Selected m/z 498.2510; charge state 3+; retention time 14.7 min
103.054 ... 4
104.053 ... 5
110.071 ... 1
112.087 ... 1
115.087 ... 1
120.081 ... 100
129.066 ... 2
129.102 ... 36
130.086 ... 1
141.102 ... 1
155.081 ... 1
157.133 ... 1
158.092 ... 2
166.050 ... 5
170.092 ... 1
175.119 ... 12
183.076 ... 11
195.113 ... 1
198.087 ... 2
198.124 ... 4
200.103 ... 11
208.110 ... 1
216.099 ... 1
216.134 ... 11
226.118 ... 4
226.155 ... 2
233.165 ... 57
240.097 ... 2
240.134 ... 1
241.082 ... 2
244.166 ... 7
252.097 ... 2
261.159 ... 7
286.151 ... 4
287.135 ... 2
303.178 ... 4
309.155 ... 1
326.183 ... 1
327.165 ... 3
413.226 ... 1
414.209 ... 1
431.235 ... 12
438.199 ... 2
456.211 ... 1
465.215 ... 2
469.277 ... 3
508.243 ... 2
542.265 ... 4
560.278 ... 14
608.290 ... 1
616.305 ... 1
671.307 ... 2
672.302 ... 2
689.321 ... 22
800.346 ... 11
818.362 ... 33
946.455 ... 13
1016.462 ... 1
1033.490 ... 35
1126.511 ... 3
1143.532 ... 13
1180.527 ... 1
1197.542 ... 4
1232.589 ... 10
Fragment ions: y1 175.12, y2 303.18, y3 431.24, y4 560.28, y5 689.32, y6 818.36, y7 946.46, y8 1033.49, y10 1232.59, b2 261.16, y1-NH3 158.09, y2-NH3 286.15, y3-H2O 413.23, y3-NH3 414.21, y4-H2O 542.27, y5-H2O 671.31, y6-H2O 800.35, y7-NH3++ 465.22, y8-NH3 1016.46, y8-H2O++ 508.24, y9-H2O 1143.53, a2 233.17, int QS-H2O 198.09, int SK-H2O 198.12, int AQ 200.10, int QS 216.10, int SK 216.13, int AQS 287.14, Imm-R-NH3 112.09, Imm-F 120.08
Peptide: FIAQSKEEEQQR (confidence 0.99)
Modified residues: none | Chemical formula: C63H101N19O23 | Calculated monoisotopic mass: 1491.7318 Da | Mass error: -0.4 ppm | Backbone bonds with an ion: 9 of 11 | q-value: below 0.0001 | Source protein: Putative oRF2 protein (BG04_1548, A0A0B6AKP2) | Organism: Priestia megaterium | Neutral mass: 1491.731 Da | Order taken from the database: F1-I2, A3-Q4

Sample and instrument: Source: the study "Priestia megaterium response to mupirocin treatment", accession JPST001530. This sample is of Priestia megaterium NBRC 15308 = ATCC 14581 origin. Sample conditions: strain: NBRC 15308 (ATCC 14581). Proteins were cut into peptides with trypsin. MS used: Q Exactive.